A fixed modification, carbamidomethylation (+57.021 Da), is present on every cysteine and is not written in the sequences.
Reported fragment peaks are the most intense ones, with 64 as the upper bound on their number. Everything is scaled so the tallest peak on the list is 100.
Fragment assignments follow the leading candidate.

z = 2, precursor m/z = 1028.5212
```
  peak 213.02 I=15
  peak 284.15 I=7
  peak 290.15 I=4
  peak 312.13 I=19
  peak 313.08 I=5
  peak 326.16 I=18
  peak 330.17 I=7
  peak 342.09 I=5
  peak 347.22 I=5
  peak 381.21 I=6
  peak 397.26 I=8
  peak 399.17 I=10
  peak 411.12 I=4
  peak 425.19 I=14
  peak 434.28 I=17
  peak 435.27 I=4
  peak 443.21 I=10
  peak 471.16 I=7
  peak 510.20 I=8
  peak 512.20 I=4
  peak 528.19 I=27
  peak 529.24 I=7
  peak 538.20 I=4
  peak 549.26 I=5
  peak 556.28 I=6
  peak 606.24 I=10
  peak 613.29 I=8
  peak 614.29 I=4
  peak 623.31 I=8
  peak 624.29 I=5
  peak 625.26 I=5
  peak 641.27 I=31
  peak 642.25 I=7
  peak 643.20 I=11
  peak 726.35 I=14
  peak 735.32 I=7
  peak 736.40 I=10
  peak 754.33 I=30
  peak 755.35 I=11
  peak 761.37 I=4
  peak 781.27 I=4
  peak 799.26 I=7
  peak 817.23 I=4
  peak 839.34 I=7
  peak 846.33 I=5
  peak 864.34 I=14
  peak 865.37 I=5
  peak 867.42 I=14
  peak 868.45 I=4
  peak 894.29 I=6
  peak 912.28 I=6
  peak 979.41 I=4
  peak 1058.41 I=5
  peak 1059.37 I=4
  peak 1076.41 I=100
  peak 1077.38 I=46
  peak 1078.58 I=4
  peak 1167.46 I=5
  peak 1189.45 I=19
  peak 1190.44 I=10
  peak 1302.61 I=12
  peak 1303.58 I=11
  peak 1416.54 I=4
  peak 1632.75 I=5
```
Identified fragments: 347.22 -> y3; 434.28 -> y4; 549.26 -> y5; 606.24 -> y6; 735.32 -> y7; 864.34 -> y8; 979.41 -> y9; 1076.41 -> y10; 1189.45 -> y11; 1302.61 -> y12; 326.16 -> b3; 425.19 -> b4; 512.20 -> b5; 641.27 -> b6; 754.33 -> b7; 867.42 -> b8; 330.17 -> y3-NH3; 846.33 -> y8-H2O; 1058.41 -> y10-H2O; 623.31 -> b6-H2O; 736.40 -> b7-H2O; 397.26 -> a4; 613.29 -> a6; 726.35 -> a7; 839.34 -> a8; 435.27 -> y4 13C; 642.25 -> b6 13C; 755.35 -> b7 13C; 865.37 -> y8 13C; 868.45 -> b8 13C; 1077.38 -> y10 13C; 1190.44 -> y11 13C
Proposed peptides:
1) IPDVSEILIPDEEGDSSIK, probability 99%
Chemical formula: C89H146N20O35
Calculated monoisotopic mass: 2055.0259 Da
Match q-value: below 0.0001
Taxon: Trichodesmium erythraeum
Order not fixed by the main ion series: I1-D3, S17-K19

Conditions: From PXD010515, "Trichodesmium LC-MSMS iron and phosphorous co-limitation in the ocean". Sample from Trichodesmium erythraeum IMS101. Conditions of this sample: strain: IMS101. Peptides were generated by digestion with trypsin. Which instrument? Orbitrap Fusion. The fragment scans are low resolution (about ±0.5 m/z).